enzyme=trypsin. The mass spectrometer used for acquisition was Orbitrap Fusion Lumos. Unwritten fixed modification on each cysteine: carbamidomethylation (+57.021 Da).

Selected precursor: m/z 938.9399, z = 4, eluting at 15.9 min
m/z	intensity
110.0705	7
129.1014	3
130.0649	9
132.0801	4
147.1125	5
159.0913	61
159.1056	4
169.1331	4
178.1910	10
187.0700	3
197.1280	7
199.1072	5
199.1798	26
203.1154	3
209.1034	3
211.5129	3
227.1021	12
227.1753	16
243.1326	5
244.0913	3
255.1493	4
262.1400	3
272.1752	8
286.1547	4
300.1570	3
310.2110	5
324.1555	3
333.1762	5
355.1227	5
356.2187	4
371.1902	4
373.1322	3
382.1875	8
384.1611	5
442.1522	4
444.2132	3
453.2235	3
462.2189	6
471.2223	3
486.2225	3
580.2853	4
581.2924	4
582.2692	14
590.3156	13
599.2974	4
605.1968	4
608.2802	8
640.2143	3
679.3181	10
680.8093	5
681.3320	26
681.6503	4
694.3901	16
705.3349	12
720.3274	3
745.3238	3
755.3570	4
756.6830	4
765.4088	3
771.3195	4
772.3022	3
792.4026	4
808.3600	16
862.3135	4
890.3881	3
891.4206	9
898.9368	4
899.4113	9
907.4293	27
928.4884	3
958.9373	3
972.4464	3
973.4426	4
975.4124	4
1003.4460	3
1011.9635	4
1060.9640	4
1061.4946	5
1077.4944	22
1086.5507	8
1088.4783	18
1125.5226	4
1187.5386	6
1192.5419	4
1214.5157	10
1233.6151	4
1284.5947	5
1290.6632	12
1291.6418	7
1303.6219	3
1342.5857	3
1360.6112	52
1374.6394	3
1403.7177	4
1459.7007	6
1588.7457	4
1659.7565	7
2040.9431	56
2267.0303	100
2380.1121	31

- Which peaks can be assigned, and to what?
  y1 147.1125 | y2 262.1400 | y3 333.1762 | y4 462.2189 | y5 590.3156 | y6 705.3349 | y7 891.4206 | y8 1077.4944 | y9 1192.5419 | y11 1360.6112 | y11++ 680.8093 | y12 1459.7007 | y13 1588.7457 | y14 1659.7565 | y16++ 972.4464 | y17 2040.9431 | y19 2267.0303 | y20 2380.1121 | b2 227.1753 | b3 356.2187 | b6 599.2974 | b10 973.4426 | b11 1088.4783 | b12 1187.5386 | y1-H2O 129.1014 | y4-H2O 444.2132 | y11-H2O 1342.5857 | y15-NH3++ 890.3881 | y17-H2O++ 1011.9635 | y19-NH3++ 1125.5226 | b6-H2O 581.2924 | b8-H2O 755.3570 | a2 199.1798 | int. VP-CO 169.1331 | int. EG 187.0700 | int. VP 197.1280 | int. PE-CO 199.1072 | int. HA 209.1034 | int. PE 227.1021 | int. LE 243.1326 | int. GAD 244.0913 | int. VW 286.1547 | int. LEG 300.1570 | int. PEP 324.1555 | int. LEGA 371.1902 | int. EGAD 373.1322 | int. PFH 382.1875 | int. PFHA 453.2235 | int. PEPF 471.2223 | int. PFHAE 582.2692 | int. PEPFH 608.2802 | int. PEPFHA 679.3181 | int. PFHAEV 681.3320 | immonium H 110.0705 | immonium W 159.0913

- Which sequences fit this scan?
  ILEGADSSEADVWIPEPFHAEVPADWWDKEADK
Match probability: 99%

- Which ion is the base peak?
  Peak at m/z 2267.0303, assigned y19: the last 19 residues (PEPFHAEVPADWWDKEADK), charge 1+.